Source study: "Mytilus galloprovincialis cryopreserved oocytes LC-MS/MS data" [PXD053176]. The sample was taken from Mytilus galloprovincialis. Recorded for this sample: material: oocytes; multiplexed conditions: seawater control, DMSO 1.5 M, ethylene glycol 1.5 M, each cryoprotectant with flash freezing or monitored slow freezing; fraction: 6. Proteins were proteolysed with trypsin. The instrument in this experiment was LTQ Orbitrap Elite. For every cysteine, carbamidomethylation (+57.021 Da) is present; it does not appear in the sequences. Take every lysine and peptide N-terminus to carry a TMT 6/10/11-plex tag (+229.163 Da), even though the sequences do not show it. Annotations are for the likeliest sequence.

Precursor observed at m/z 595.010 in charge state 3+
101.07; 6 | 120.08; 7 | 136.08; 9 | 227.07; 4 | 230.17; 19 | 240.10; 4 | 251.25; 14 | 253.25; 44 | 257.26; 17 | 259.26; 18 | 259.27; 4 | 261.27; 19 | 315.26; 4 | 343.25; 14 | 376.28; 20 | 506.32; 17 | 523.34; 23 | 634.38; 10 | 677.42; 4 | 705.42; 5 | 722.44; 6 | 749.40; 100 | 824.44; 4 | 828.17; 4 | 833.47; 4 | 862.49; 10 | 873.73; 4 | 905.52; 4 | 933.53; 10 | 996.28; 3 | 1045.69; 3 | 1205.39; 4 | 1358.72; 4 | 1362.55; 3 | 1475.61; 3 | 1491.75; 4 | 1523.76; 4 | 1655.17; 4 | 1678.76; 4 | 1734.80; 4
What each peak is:
376.28,y1 +K
523.34,y2 +F
722.44,y4 +QA
343.25,b1 +L
506.32,b2 +Y
634.38,b3 +Q
749.40,b4 +D
862.49,b5 +I
933.53,b6 +A
705.42,y4-NH3
833.47,y5-NH3
315.26,a1
905.52,a6
101.07,imm. Q
120.08,imm. F
136.08,imm. Y
230.17,tag ion
Putative IDs:
* LYQDIAQQAFK [0.99]
PTMs: only the fixed ones
Molecular formula: C77[13C]8H133N17[15N]2O22
Monoisotopic mass: 1782.0082 Da
Explained intensity: 60%
Bonds covered: 9 of 10
From protein: Eukaryotic translation initiation factor 3 subunit A (MGAL_10B047468, A0A8B6EYI6)
Species: Mytilus galloprovincialis
Precursor neutral mass: 1782.008 Da
Order not fixed by the main ion series: Q8-A9